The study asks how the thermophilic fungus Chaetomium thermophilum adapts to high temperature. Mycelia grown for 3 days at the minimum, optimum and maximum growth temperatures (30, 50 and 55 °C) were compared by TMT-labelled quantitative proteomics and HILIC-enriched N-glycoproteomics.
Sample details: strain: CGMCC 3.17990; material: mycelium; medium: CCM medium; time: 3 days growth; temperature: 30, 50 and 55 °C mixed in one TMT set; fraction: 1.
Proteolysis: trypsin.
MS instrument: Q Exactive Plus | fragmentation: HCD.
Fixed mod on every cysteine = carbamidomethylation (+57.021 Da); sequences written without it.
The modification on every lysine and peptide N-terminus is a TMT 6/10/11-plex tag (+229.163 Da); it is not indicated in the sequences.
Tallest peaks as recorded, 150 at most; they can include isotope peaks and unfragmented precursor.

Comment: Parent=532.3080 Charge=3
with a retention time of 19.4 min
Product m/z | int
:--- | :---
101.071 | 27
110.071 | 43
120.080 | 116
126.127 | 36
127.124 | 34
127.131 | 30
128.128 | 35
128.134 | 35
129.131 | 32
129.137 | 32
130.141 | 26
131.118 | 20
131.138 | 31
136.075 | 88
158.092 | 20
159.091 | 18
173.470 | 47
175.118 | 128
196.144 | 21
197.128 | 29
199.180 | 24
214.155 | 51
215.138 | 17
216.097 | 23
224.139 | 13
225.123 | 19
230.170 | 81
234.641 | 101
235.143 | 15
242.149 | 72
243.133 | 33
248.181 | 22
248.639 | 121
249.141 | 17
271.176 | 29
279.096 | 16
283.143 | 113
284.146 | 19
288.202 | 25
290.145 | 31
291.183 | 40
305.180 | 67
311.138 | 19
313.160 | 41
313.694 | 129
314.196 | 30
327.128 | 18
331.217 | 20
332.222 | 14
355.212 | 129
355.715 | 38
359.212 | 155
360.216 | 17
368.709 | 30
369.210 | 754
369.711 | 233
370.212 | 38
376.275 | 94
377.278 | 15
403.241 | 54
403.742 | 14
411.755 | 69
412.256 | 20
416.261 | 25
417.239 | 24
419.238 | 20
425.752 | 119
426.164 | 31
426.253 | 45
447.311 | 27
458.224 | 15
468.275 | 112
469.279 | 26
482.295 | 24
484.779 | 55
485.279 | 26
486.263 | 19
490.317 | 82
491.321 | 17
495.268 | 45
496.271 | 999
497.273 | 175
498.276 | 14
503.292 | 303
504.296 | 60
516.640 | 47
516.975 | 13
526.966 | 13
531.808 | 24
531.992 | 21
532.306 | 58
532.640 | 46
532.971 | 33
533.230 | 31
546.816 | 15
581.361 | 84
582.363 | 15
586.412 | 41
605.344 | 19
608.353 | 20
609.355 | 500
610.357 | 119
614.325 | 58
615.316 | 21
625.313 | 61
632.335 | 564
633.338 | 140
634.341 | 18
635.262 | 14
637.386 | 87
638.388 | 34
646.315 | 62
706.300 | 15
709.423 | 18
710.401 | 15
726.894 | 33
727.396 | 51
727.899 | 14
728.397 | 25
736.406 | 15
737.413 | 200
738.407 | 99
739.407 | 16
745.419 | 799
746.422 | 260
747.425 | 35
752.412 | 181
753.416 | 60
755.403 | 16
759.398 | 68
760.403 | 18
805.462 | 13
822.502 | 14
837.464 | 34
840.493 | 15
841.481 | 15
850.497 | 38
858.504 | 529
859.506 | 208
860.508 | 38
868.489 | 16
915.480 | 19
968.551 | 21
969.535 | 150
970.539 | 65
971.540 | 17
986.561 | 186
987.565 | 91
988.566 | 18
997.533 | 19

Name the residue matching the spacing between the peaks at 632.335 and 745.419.
Observed difference: 113.084. Matching residue: leucine or isoleucine (L/I). Residue mass: 113.084.

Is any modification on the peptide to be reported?
No, nothing to report.

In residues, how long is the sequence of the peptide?
11 amino acid residues.

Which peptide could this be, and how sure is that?
EHIQILESQLR
Match probability: 0.99

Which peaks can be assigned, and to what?
101.071 (Q immonium), 110.071 (H immonium), 126.127 (tag reporter), 127.124 (tag reporter), 127.131 (tag reporter), 128.128 (tag reporter), 128.134 (tag reporter), 129.131 (tag reporter), 129.137 (tag reporter), 130.141 (tag reporter), 131.138 (tag reporter), 158.092 (y1-NH3), 175.118 (y1), 214.155 (internal IQ-CO), 215.138 (internal LE-CO), 216.097 (internal SQ), 225.123 (internal LE-H2O), 230.170 (tag ion), 242.149 (internal IQ), 243.133 (internal LE), 248.639 (b2(2+)), 249.141 (b2(2+) isotope), 271.176 (y2-NH3), 288.202 (y2), 305.180 (b3(2+)), 331.217 (a1), 359.212 (b1), 360.216 (b1 isotope), 369.210 (b4(2+)), 369.711 (b4(2+) isotope), 370.212 (b4(2+) 2nd isotope), 416.261 (y3), 417.239 (b5-NH3(2+)), 425.752 (b5(2+)), 426.253 (b5(2+) isotope), 458.224 (internal LESQ), 468.275 (a2), 469.279 (a2 isotope), 482.295 (b6(2+)), 484.779 (y8-H2O(2+)), 485.279 (y4-H2O), 486.263 (y4-NH3), 496.271 (b2), 497.273 (b2 isotope), 498.276 (b2 2nd isotope), 503.292 (y4), 504.296 (y4 isotope), 532.306 (parent(3+)), 532.640 (parent(3+) isotope), 532.971 (parent(3+) 2nd isotope), 546.816 (b7(2+)), 581.361 (a3), 582.363 (a3 isotope), 609.355 (b3), 610.357 (b3 isotope), 614.325 (y5-H2O), 632.335 (y5), 633.338 (y5 isotope), 634.341 (y5 2nd isotope), 709.423 (a4), 737.413 (b4), 745.419 (y6), 746.422 (y6 isotope), 747.425 (y6 2nd isotope), 822.502 (a5), 840.493 (y7-H2O), 841.481 (y7-NH3), 850.497 (b5), 858.504 (y7), 859.506 (y7 isotope), 860.508 (y7 2nd isotope), 968.551 (y8-H2O), 969.535 (y8-NH3), 970.539 (y8-NH3 isotope), 971.540 (y8-NH3 2nd isotope), 986.561 (y8), 987.565 (y8 isotope), 988.566 (y8 2nd isotope)

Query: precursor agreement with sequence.
Theoretical m/z 532.3087; mass error -1.2 ppm.

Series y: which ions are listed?
y1, y2, y3, y4, y5, y6, y7 and y8.

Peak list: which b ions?
b1, b2, b3, b4, b5, b6 and b7.